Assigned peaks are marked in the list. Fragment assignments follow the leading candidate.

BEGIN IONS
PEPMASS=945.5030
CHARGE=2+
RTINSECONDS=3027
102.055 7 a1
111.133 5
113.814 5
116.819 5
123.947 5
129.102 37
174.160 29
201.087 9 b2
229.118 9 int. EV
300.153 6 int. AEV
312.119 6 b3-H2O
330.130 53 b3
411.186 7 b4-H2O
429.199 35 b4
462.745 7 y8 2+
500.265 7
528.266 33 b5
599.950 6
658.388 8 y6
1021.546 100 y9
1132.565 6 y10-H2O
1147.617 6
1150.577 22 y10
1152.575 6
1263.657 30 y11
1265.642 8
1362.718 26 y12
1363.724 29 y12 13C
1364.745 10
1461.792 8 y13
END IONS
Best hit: EAEVVVLEPHEAVLAER
Match probability: 99%
Chemical formula: C83H136N22O28
Calculated monoisotopic mass: 1888.9894 Da
Precursor mass error: +1.1 ppm
Bond coverage: 9 of 16
Protein's organism: Riptortus pedestris

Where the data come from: The digest was prepared with trypsin. Instrument for these spectra: Q Exactive.